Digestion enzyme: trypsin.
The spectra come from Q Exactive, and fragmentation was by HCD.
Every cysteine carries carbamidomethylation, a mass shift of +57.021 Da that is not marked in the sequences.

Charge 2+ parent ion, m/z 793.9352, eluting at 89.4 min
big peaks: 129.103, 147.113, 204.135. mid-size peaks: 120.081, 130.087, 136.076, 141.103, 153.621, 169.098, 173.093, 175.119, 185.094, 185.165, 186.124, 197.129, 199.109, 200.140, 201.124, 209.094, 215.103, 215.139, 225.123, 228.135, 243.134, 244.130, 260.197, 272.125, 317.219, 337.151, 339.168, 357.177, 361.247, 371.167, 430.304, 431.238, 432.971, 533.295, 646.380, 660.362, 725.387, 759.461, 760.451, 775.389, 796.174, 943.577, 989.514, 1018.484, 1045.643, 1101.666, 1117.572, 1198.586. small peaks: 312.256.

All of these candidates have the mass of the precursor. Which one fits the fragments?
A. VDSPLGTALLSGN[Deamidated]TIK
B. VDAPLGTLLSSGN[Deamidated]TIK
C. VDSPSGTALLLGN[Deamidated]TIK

Best fit: C
The number of matched b and y ions is 5 for A, 5 for B and 9 for C.

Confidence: 98%
Fragment annotation:
y1-H2O: 129.103
y1-NH3: 130.087
y1: 147.113
b2: 215.103
y2: 260.197
internal SPS: 272.125
y3: 361.247
y5: 533.295
y6: 646.380
y7: 759.461
y9: 943.577
y11: 1101.666